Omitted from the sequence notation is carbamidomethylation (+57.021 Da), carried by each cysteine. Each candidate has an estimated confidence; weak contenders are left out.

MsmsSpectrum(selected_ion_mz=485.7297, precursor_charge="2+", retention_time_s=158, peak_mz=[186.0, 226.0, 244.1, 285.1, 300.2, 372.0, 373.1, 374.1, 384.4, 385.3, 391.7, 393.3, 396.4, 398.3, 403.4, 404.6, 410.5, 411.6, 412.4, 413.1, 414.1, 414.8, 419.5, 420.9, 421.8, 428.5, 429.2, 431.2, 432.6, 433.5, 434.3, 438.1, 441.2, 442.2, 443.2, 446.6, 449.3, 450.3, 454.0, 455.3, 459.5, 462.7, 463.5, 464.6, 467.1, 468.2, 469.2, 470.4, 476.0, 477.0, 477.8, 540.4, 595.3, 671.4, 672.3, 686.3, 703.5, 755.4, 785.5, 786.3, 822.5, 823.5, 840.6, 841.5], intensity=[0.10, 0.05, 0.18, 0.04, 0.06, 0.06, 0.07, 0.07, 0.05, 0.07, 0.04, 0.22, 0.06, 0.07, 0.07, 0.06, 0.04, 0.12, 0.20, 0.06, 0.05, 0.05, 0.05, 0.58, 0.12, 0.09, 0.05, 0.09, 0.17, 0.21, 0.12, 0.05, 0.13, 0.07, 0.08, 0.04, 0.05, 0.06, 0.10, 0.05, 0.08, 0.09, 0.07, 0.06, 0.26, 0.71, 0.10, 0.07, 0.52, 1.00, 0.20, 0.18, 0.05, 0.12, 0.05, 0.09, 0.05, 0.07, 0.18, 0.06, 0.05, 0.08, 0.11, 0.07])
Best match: NANMVRHE
Confidence: 99%
PTMs: none
Precursor mass error: -0.2 ppm
Cleavages seen: 6 of 7
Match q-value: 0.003
From protein: Small ribosomal subunit protein uS8 (rpsH, P12879)
Position in protein: 16-23
Annotation: b2 at 186.0, y2 at 285.1, b3 at 300.2, y6^2 at 393.3, b7^2 at 412.4, b4-H2O at 413.1, b4 at 431.2, y3 at 441.2, prec-H2O^2 at 477.0, y4 at 540.4, y5 at 671.4, y5 13C at 672.3, b6 at 686.3, y6 at 785.5, y6 13C at 786.3, b7 at 823.5

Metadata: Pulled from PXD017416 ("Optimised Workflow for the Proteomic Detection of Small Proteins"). The analysed material came from Bacillus subtilis subsp. subtilis str. 168. Conditions of this sample: strain: 168 trp+; material: cells (intracellular proteins); extract: Lys-C digest; method: LTQ Orbitrap Elite, CID. The fragments were produced by CID. The fragment scans are low resolution (about ±0.5 m/z).